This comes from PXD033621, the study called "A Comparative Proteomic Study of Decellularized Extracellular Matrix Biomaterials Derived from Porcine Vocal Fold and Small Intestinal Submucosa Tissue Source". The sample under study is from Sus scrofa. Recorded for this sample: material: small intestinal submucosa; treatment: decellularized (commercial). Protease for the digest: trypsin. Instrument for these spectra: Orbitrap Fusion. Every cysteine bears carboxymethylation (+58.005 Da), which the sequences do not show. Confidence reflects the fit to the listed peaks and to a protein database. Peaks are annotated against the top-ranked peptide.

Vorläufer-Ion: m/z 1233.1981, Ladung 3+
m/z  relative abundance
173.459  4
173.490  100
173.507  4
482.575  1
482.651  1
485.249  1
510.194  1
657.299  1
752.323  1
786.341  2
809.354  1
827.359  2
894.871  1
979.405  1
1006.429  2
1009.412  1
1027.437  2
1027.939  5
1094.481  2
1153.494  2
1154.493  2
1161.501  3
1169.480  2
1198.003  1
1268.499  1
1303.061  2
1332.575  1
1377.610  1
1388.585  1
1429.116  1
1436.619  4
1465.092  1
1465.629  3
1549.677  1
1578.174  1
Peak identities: y3 (485.249), y5 (657.299), b9-H2O (752.323), y6 (786.341), b10-H2O (809.354), b10 (827.359), y8 (1006.429), y19²⁺ (1027.437), b13 (1094.481), y9 (1153.494), y9+i (1154.493), y10 (1268.499), b16 (1377.610)
Match: GSQGSQGPAGPP(+15.99)GP(+15.99)P(+15.99)GP(+15.99)PGP(+15.99)PGPSGGGYDFGYEGDFYR
Certainty: 10%
Lower-ranked matches: GSQGSQGPAGP(+15.99)PGP(+15.99)P(+15.99)GPP(+15.99)GP(+15.99)PGPSGGGYDFGYEGDFYR (10%); GSQGSQGPAGP(+15.99)PGP(+15.99)P(+15.99)GP(+15.99)PGPP(+15.99)GPSGGGYDFGYEGDFYR (10%)
The doubt is over which residue is modified.
Observed mass: 3696.572 Da